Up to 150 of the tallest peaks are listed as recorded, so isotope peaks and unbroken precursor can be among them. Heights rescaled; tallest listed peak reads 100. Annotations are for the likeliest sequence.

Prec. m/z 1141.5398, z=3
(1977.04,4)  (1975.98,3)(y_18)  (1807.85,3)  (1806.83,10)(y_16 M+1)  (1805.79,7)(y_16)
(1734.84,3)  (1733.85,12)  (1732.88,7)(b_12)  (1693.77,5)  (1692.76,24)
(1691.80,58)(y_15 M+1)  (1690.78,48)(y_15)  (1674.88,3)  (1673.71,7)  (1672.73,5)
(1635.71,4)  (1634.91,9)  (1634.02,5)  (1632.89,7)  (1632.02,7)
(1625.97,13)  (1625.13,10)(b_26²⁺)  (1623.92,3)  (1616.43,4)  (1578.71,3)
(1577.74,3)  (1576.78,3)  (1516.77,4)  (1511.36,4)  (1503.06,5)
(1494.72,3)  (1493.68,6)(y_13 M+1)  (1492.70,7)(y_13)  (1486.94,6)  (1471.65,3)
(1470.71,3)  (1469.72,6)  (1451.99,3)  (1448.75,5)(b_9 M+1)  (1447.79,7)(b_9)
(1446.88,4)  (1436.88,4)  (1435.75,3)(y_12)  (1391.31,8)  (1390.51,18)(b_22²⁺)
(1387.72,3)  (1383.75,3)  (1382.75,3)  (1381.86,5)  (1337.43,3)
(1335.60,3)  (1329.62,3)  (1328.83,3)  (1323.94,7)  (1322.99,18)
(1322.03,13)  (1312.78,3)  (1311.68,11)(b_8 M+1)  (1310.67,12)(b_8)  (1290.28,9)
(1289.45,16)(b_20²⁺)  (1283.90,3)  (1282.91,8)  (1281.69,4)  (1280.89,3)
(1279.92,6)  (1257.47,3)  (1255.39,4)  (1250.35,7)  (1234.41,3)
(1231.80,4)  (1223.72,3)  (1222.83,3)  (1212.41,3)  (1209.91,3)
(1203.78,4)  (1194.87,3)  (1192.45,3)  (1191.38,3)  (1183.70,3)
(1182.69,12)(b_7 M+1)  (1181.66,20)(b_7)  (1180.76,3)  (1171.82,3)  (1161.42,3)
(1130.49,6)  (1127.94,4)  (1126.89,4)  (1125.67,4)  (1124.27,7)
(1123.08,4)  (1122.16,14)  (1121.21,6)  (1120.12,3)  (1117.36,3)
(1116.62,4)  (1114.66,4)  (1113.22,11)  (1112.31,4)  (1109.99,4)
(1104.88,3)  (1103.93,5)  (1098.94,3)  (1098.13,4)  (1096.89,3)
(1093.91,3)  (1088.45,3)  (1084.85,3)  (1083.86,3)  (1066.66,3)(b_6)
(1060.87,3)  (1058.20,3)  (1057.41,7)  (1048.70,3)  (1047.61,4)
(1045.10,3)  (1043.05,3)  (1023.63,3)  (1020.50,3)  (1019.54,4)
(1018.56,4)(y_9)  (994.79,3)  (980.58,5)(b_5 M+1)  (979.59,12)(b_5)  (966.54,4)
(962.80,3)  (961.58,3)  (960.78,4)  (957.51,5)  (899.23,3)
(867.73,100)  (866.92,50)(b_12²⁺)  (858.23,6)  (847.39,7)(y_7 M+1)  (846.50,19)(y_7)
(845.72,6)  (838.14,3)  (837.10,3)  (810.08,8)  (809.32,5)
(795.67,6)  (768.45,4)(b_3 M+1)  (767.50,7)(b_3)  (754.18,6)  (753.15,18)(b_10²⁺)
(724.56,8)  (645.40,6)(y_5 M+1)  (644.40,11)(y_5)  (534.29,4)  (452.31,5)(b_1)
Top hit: [+304.2071]-FWEVISDEHGIDPTGTYH[+15.9949]GDSDLQLDR (likely)

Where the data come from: The sample was prepared from Homo sapiens. Experimental condition: strain: HEK293T; material: cultured cells; extract: AHA-labelled newly synthesized proteins, streptavidin enrichment. Digestion of the proteins employed trypsin. Instrument and fragmentation method: Orbitrap Fusion Lumos, CID. Fragment masses are of low resolution, good to about 0.5 m/z.